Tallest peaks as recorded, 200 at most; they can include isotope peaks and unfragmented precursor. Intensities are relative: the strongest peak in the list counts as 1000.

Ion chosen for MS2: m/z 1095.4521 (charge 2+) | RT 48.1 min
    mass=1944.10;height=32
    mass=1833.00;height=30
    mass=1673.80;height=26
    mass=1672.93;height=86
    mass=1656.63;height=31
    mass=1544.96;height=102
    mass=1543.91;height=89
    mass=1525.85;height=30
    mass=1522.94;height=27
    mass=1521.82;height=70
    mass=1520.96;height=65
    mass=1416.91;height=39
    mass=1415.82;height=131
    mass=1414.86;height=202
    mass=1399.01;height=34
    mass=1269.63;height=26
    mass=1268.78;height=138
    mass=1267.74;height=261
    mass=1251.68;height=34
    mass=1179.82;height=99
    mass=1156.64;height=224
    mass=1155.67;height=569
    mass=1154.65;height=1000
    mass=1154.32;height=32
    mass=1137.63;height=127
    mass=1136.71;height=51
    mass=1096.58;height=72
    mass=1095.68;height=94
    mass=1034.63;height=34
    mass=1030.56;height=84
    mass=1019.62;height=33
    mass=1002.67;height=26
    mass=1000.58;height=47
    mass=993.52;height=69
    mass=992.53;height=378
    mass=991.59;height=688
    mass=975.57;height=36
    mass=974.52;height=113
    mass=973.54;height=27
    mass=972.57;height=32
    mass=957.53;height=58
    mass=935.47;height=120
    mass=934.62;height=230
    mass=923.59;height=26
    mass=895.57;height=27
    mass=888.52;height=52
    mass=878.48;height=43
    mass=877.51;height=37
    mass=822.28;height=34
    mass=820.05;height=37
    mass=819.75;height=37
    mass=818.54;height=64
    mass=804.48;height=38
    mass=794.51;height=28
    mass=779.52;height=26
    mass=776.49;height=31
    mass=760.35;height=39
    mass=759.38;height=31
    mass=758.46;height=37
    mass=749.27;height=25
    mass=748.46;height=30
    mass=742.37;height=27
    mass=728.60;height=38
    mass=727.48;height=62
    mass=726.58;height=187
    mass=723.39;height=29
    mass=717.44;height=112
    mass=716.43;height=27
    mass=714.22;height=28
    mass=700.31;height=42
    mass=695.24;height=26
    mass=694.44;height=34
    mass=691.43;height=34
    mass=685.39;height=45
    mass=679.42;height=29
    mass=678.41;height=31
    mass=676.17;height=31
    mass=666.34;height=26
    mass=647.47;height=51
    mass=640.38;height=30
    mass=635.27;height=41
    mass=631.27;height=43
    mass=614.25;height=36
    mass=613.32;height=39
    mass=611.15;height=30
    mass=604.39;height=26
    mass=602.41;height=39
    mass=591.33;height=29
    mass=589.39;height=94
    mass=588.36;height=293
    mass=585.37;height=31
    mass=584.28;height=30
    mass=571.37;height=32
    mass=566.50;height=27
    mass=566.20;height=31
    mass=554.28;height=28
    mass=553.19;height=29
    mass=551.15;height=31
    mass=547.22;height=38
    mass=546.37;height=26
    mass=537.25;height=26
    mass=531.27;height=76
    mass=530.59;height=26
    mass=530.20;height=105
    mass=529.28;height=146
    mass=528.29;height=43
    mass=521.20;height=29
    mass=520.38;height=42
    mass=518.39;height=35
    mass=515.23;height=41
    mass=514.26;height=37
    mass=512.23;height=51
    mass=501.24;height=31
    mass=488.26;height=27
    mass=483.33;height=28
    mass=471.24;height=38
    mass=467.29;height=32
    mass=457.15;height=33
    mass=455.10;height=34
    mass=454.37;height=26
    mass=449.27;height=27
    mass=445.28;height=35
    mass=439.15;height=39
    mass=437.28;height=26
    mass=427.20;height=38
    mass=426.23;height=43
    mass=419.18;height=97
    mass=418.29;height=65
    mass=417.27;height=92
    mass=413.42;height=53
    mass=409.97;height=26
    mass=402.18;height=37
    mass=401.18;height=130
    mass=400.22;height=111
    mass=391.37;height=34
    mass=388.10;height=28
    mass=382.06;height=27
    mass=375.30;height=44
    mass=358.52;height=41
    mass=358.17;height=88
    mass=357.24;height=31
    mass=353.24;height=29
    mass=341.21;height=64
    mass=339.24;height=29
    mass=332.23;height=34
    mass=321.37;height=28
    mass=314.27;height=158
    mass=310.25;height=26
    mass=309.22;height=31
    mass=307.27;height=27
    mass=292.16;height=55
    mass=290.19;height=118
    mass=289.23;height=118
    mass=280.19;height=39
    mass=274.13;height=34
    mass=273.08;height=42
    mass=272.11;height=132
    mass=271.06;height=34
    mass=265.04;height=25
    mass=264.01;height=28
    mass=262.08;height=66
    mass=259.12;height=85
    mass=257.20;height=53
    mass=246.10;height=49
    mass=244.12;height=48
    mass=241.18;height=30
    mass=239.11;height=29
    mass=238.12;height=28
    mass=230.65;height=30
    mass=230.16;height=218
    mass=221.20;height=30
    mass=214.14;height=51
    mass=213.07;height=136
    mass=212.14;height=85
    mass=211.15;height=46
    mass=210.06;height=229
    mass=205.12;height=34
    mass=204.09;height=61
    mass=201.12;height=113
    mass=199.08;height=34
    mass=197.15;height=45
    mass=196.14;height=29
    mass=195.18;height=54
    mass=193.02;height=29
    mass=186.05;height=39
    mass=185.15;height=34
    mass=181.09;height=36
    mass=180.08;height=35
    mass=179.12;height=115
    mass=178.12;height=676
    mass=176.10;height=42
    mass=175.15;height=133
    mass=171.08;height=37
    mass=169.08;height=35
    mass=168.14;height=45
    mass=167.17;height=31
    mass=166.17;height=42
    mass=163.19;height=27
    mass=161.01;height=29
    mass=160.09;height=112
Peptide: TQQC[+57.0215]EEFIYGGC[+57.0215]EGNQNR [99%]
Modifications: carbamidomethylation on C4 and carbamidomethylation on C12
Molecular formula: C88H132N28O34S2
Cleavages seen: 15 of 17
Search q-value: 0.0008
Neutral mass: 2188.890 Da
Order not fixed by the main ion series: T1-Q2, G14-N15
Matched peaks: 175.15 [y1], 212.14 [b2-18], 213.07 [b2-17], 230.16 [b2], 289.23 [y2], 358.17 [b3], 400.22 [y3-17], 417.27 [y3], 518.39 [b4], 588.36 [y5], 589.39 [y5 iso1], 647.47 [b5], 717.44 [y6], 748.46 [a6], 758.46 [b6-18], 776.49 [b6], 877.51 [y7], 895.57 [a7], 923.59 [b7], 934.62 [y8], 935.47 [y8 iso1], 974.52 [y9-17], 975.57 [y9-17 iso1], 991.59 [y9], 992.53 [y9 iso1], 1019.62 [b8-17], 1136.71 [y10-18], 1137.63 [y10-17], 1154.65 [y10], 1155.67 [y10 iso1], 1267.74 [y11], 1268.78 [y11 iso1], 1414.86 [y12], 1415.82 [y12 iso1], 1525.85 [y13-18], 1543.91 [y13], 1544.96 [y13 iso1], 1672.93 [y14], 1673.80 [y14 iso1]

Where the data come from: The digestion used trypsin. Which fragmentation method? HCD. Fragments were measured at unit resolution, so match them within 0.5 m/z.